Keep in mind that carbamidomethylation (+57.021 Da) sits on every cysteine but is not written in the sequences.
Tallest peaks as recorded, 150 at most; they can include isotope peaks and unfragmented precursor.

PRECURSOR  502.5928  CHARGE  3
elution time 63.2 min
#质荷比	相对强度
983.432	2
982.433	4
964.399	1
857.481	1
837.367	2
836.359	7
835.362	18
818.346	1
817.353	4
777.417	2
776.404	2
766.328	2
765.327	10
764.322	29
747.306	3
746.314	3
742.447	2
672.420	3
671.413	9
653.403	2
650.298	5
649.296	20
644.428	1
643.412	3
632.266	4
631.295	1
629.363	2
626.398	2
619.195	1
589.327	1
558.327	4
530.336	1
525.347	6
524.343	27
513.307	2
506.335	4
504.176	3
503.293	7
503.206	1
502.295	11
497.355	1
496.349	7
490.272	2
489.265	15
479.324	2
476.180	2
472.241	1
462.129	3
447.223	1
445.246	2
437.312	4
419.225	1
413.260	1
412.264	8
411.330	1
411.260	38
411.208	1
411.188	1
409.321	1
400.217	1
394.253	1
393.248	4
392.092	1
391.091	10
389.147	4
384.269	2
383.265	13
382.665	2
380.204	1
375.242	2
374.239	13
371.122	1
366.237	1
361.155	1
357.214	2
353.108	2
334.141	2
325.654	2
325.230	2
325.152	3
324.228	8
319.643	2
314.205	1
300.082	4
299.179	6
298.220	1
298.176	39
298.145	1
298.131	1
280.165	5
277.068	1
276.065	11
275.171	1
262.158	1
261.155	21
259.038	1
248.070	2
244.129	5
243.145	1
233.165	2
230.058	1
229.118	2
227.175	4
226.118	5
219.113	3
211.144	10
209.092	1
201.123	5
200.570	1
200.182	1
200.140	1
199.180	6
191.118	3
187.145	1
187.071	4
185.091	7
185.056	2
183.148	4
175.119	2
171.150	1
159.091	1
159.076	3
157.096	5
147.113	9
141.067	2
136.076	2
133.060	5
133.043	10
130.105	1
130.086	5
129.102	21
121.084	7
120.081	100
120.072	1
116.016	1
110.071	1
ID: SPLIIFADCDLNK, 99%
PTMs: only the fixed ones
Formula: C67H108N16O21S
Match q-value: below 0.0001
Precursor neutral mass: 1504.757 Da
Assigned peaks:
120.081 imm. F
121.084 imm. F 13C
129.102 y1-H2O
130.086 y1-NH3
130.105 y1-H2O 13C
133.043 imm. C(cam)
147.113 y1
157.096 a2
159.076 AD-CO internal
183.148 PL-CO internal
185.091 b2
187.071 AD internal
191.118 FA-CO internal
199.180 LI-CO internal
200.182 LI-CO internal 13C
201.123 DL-CO internal
211.144 PL internal
219.113 FA internal
227.175 LI internal
229.118 DL internal
243.145 y2-H2O
244.129 y2-NH3
248.070 DC-CO internal
261.155 y2
262.158 y2 13C
276.065 DC internal
277.068 DC internal 13C
280.165 b3-H2O
298.176 b3
299.179 b3 13C
324.228 PLI internal
325.152 y5^2+
325.230 PLI internal 13C
325.654 y5^2+ 13C
334.141 FAD internal
357.214 y3-NH3
374.239 y3
375.242 y3 13C
382.665 y6^2+
383.265 a4
384.269 a4 13C
389.147 CDL internal
391.091 DCD internal
392.092 DCD internal 13C
393.248 b4-H2O
394.253 b4-H2O 13C
411.260 b4
412.264 b4 13C
437.312 PLII internal
447.223 IFAD internal
462.129 ADCD internal
472.241 y4-NH3
489.265 y4
490.272 y4 13C
496.349 a5
497.355 a5 13C
504.176 DCDL internal
506.335 b5-H2O
524.343 b5
525.347 b5 13C
632.266 y5-NH3
643.412 a6
649.296 y5
650.298 y5 13C
653.403 b6-H2O
671.413 b6
672.420 b6 13C
742.447 b7
746.314 y6-H2O
764.322 y6
765.327 y6 13C
766.328 y6 13C2
817.353 y7-H2O
835.362 y7
836.359 y7 13C
837.367 y7 13C2
857.481 b8
982.433 y8
983.432 y8 13C

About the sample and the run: Species listed for the study: Homo sapiens and Mus musculus. Conditions of this sample: strain: C57BL/6; material: cerebellum; genotype: wild type; extract: whole tissue lysate (8 M urea); method: Orbitrap Exploris 480. Digest: trypsin. The spectra were recorded with HCD fragmentation.